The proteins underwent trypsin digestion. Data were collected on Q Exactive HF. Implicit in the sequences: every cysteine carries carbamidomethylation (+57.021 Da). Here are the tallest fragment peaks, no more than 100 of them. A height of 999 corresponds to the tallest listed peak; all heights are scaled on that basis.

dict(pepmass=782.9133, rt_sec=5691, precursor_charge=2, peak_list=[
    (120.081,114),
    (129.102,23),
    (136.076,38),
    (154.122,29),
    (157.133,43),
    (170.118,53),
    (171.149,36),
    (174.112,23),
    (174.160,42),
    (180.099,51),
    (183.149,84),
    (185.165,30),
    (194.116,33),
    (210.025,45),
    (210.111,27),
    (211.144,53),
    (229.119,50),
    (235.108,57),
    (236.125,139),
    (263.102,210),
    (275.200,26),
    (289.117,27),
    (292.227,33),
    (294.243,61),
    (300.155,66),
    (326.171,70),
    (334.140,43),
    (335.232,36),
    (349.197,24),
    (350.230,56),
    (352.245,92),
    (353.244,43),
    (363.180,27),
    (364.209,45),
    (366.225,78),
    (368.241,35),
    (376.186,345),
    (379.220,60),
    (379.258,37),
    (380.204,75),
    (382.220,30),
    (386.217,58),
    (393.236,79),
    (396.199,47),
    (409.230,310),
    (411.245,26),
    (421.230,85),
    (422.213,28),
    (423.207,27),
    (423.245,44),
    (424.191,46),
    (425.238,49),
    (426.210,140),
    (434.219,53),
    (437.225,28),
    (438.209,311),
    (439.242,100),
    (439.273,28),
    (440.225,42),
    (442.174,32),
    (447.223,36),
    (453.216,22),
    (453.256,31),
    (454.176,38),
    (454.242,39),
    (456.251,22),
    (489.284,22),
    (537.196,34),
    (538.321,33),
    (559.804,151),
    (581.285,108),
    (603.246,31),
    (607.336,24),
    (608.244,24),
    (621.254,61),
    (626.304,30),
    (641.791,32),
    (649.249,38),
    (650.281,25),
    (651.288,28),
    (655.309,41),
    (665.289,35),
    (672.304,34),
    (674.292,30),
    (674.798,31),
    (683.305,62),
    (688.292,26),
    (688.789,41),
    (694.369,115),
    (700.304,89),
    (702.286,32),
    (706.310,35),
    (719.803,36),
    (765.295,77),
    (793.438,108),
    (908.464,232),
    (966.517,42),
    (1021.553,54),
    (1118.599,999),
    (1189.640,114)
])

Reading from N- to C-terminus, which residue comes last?
Arginine (R)

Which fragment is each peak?
363.180 -> y3 +MGR, 434.219 -> y4 +A, 581.285 -> y5 +F, 694.369 -> y6 +L, 793.438 -> y7 +V, 908.464 -> y8 +D, 1021.553 -> y9 +I, 1118.599 -> y10 +P, 559.804 -> y10^2, 1189.640 -> y11 +A, 263.102 -> b2 +FD, 376.186 -> b3 +L, 447.223 -> b4 +A, 235.108 -> a2, 300.155 -> int(DLA), 326.171 -> int(PID), 425.238 -> int(PIDV), 538.321 -> int(PIDVL), 120.081 -> F immonium

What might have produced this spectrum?
1) FDLAPIDVLFAMGR 99%

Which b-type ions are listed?
b2, b3 and b4.

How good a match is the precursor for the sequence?
The error is +0.1 ppm relative to the theoretical m/z of 782.9132.

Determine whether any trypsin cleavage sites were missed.
No missed sites.